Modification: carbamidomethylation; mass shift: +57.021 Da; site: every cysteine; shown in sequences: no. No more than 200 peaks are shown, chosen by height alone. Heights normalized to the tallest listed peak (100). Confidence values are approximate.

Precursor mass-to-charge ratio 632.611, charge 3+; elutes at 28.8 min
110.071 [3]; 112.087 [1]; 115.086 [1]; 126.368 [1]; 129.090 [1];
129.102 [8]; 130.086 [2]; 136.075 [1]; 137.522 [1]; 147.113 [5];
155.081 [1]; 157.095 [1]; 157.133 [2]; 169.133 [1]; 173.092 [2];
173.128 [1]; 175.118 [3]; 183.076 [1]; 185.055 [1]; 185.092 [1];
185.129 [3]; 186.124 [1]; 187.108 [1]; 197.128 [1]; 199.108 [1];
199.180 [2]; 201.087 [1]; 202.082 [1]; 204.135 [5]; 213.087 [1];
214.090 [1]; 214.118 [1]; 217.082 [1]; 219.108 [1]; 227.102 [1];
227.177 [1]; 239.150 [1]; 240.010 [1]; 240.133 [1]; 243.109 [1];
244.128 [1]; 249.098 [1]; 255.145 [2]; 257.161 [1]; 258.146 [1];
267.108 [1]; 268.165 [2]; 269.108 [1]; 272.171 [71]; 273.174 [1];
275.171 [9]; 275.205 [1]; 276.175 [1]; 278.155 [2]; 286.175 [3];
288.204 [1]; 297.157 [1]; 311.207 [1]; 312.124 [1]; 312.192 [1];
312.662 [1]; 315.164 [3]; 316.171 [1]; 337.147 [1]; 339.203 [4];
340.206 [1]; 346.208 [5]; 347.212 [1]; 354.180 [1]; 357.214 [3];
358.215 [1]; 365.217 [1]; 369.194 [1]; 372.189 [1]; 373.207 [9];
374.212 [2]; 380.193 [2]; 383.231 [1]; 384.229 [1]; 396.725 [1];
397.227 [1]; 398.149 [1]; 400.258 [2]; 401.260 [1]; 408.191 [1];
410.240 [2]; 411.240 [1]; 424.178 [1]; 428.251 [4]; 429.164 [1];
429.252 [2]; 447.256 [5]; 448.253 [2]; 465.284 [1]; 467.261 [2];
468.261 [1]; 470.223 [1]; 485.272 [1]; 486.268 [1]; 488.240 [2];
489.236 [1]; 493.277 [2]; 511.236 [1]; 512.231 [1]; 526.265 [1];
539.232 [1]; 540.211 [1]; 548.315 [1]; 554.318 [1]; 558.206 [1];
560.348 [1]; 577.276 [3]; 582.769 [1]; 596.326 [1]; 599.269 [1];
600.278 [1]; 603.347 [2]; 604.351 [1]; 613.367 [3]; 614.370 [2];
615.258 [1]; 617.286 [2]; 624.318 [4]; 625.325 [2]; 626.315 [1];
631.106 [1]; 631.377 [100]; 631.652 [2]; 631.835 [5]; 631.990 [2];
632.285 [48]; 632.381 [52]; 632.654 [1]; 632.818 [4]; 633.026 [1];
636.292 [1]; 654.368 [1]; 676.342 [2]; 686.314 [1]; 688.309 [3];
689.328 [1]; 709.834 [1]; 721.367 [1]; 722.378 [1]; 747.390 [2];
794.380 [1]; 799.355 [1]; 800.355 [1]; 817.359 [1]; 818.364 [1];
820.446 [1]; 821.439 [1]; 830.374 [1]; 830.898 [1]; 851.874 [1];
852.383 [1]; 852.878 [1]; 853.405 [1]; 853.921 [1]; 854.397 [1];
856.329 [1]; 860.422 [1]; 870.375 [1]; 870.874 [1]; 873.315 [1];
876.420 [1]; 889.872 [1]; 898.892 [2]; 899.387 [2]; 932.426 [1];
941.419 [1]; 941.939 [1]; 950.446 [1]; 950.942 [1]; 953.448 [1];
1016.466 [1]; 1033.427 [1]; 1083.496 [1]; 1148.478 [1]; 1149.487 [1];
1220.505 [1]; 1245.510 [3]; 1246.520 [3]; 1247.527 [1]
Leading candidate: VGCDREDSTEAVECLR, 90%
Modified residues: only the fixed ones; Elemental formula: C73H122N24O31S2; Calculated monoisotopic mass: 1894.8149 Da; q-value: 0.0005; Protein match: Neuroligin-2 (Nlgn2, Q69ZK9); Residues the ladder does not order: C3-S8, E13-C14
Ion assignments: imm(R-NH3) = 112.087; a2 = 129.102; b2 = 157.095; y1 = 175.118; y2 = 288.204; y8^2+ = 489.236; y4 = 577.276; y5 = 676.342; y6 = 747.390; y14^2+ = 870.375; y14^2+ 13C = 870.874; y7 = 876.420; y15-H2O^2+ = 889.872; y15^2+ = 898.892; y15^2+ 13C = 899.387

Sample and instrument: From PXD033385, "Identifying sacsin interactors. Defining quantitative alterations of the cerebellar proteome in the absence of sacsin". Organisms in this study: Homo sapiens and Mus musculus. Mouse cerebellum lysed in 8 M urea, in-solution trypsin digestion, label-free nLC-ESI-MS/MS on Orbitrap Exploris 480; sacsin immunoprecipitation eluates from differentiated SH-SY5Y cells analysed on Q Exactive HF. Sample details: strain: C57BL/6; material: cerebellum; genotype: Sacs knockout; extract: whole tissue lysate (8 M urea); method: Orbitrap Exploris 480. The protease used was trypsin. Fragmentation was done with HCD.